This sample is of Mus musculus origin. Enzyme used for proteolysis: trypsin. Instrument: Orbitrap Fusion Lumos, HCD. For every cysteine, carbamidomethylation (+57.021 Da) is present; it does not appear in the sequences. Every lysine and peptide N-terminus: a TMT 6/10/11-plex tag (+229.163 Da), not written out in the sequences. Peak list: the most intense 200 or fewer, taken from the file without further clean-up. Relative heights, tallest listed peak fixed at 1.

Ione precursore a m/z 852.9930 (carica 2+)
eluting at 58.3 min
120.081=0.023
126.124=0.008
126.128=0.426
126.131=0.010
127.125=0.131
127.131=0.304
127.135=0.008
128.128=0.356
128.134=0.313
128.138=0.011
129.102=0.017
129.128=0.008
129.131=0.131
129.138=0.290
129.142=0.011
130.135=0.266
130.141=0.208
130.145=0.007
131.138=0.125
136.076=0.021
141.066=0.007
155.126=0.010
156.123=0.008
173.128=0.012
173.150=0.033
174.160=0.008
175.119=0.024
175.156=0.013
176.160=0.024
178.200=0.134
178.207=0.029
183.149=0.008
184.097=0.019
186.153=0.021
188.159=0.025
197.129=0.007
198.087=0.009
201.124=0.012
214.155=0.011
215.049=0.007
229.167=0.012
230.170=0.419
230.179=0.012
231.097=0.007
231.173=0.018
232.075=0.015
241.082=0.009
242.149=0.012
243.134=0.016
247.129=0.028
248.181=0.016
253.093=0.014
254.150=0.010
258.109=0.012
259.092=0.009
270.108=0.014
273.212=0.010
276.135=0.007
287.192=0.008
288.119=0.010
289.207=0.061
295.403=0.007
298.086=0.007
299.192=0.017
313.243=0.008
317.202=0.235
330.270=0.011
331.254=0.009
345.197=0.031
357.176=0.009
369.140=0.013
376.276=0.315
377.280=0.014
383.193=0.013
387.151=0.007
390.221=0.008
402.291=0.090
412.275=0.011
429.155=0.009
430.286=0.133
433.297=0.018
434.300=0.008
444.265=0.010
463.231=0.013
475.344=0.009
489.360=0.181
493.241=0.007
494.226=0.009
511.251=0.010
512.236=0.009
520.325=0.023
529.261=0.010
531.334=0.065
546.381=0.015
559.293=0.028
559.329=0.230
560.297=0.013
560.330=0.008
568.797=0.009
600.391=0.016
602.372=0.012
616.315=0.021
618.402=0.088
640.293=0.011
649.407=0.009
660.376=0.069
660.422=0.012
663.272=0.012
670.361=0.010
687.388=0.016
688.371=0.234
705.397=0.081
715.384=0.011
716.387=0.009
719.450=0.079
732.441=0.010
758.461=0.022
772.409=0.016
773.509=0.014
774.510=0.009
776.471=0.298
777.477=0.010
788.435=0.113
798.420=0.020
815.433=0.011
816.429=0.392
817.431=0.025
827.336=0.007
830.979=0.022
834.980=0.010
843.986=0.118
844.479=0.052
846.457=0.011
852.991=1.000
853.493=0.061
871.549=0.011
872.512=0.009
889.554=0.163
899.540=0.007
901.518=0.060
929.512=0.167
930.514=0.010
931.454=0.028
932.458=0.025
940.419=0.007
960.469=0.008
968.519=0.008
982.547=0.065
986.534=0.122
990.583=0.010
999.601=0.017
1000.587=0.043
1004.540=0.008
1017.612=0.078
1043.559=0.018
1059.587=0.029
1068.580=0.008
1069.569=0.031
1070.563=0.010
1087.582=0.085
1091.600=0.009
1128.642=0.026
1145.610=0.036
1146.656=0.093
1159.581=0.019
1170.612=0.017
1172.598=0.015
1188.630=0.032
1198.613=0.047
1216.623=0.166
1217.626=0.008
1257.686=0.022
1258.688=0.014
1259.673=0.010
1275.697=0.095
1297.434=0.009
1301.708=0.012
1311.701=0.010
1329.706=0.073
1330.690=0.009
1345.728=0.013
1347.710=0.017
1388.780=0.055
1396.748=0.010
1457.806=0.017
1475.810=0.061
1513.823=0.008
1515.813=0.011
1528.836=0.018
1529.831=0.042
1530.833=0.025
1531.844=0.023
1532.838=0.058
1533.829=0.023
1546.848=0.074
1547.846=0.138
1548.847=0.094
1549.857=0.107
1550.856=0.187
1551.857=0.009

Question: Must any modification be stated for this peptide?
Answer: Modifications to report: none.

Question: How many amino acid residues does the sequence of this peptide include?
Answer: 11 residues in total.

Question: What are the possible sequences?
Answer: SIEEQLGTEIK
Posterior probability: 99%

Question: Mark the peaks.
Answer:
376.276,y1
489.360,y2
618.402,y3
719.450,y4
776.471,y5
889.554,y6
1017.612,y7
1146.656,y8
1275.697,y9
1388.780,y10
317.202,b1
430.286,b2
559.329,b3
688.371,b4
816.429,b5
929.512,b6
986.534,b7
1087.582,b8
1216.623,b9
1329.706,b10
600.391,y3-H2O
758.461,y5-H2O
871.549,y6-H2O
999.601,y7-H2O
1000.587,y7-NH3
1128.642,y8-H2O
1257.686,y9-H2O
412.275,b2-H2O
670.361,b4-H2O
798.420,b5-H2O
968.519,b7-H2O
1069.569,b8-H2O
1198.613,b9-H2O
1311.701,b10-H2O
289.207,a1
402.291,a2
531.334,a3
660.376,a4
788.435,a5
901.518,a6
1059.587,a8
1188.630,a9
1301.708,a10
843.986,parent-H2O²⁺
852.991,parent²⁺
214.155,internal QL-CO
231.097,internal TE
241.082,internal EE-H2O
242.149,internal QL
243.134,internal IE
258.109,internal EQ
259.092,internal EE
270.108,internal GTE-H2O
288.119,internal GTE
369.140,internal EEQ-H2O
387.151,internal EEQ
230.170,intact tag
126.124,reporter
126.128,reporter
126.131,reporter
127.125,reporter
127.131,reporter
127.135,reporter
128.128,reporter
128.134,reporter
128.138,reporter
129.128,reporter
129.131,reporter
129.138,reporter
129.142,reporter
130.135,reporter
130.141,reporter
130.145,reporter
131.138,reporter
231.173,intact tag 13C
377.280,y1 13C
560.330,b3 13C
777.477,y5 13C
817.431,b5 13C
853.493,parent²⁺ 13C
930.514,b6 13C
1217.626,b9 13C
1258.688,y9-H2O 13C

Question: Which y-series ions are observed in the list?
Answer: y1, y2, y3, y4, y5, y6, y7, y8, y9 and y10.

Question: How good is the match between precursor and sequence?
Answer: Taking 852.9928 as the calculated m/z, the error equals +0.2 ppm.

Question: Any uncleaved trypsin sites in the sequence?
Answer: None.